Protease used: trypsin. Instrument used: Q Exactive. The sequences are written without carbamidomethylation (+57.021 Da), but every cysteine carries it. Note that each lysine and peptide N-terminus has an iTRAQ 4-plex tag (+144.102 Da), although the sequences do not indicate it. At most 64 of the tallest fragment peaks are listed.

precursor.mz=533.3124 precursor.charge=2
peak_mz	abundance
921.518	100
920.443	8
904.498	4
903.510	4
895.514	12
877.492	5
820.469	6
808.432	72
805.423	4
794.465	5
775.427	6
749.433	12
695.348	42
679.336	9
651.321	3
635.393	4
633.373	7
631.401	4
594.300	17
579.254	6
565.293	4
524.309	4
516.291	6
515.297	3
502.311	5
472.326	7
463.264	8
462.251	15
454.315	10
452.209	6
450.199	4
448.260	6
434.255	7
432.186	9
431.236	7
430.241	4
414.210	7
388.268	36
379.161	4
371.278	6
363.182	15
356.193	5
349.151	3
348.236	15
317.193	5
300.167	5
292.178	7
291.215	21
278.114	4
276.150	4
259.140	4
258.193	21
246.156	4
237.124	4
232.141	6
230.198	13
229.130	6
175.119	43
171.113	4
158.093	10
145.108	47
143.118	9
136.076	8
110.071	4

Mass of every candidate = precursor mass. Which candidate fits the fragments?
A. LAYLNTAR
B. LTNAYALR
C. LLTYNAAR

Option: C; peptide: LLTYNAAR.

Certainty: 99%
Annotated peaks: 808.432 (y7), 145.108 (whole tag), 175.119 (y1), 695.348 (y6), 258.193 (b1), 594.300 (y5), 230.198 (a1), 749.433 (b5), 158.093 (y1-NH3), 454.315 (b3-H2O), 136.076 (Y immonium), 431.236 (y4), 472.326 (b3), 414.210 (y4-NH3), 229.130 (y2-NH3), 371.278 (b2), 820.469 (b6), 300.167 (y3-NH3), 317.193 (y3), 635.393 (b4), 278.114 (internal YN), 450.199 (internal TYNA), 379.161 (internal TYN), 246.156 (y2), 524.309 (parent-H2O(2+)), 349.151 (internal YNA)